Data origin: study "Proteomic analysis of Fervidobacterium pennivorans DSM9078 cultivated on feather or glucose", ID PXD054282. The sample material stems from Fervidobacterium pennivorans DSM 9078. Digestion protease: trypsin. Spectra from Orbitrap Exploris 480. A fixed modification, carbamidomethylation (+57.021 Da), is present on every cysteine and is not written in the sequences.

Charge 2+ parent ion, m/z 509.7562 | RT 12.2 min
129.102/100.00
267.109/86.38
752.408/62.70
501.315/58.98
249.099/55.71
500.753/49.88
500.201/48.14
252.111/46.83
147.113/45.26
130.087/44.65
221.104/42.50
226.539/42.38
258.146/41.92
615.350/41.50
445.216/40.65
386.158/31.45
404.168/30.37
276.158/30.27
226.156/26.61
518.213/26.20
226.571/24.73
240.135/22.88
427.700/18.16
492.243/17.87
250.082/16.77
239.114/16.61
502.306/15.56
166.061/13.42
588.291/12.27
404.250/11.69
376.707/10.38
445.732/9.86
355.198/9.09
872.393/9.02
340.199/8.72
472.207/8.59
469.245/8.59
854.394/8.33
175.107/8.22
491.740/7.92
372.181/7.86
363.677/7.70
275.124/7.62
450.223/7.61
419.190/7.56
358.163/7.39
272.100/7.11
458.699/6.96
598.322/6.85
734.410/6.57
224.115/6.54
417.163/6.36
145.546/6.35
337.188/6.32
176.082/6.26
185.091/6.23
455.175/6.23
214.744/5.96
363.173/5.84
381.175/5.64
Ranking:
1) EHHNPKEK | 99%
Mods: none; Elemental formula: C43H67N15O14; Monoisotopic mass: 1017.4992 Da; Precursor error: -1.3 ppm; Share of listed intensity explained: 66%; Source protein: 4-alpha-L-fucosyltransferase (Fuc4NAc transferase) (Ferpe_1102, H9UCG3); Protein positions: 115-122; Organism: Fervidobacterium pennivorans
Fragment matches: 129.102 = y1-H2O | 267.109 = b2 | 752.408 = y6 | 249.099 = b2-H2O | 500.753 = precursor-H2O^2 | 500.201 = b4-H2O | 252.111 = int. HN | 147.113 = y1 | 130.087 = y1-NH3 | 258.146 = y2-H2O | 615.350 = y5 | 386.158 = b3-H2O | 404.168 = b3 | 276.158 = y2 | 226.156 = int. PK | 518.213 = b4 | 427.700 = b7-H2O^2 | 239.114 = a2 | 404.250 = y3 | 376.707 = y6^2 | 355.198 = int. PKE | 340.199 = int. NPK | 469.245 = int. NPKE | 854.394 = b7-H2O | 372.181 = b6^2 | 275.124 = int. HH | 598.322 = y5-NH3 | 224.115 = int. HN-CO | 337.188 = int. PKE-H2O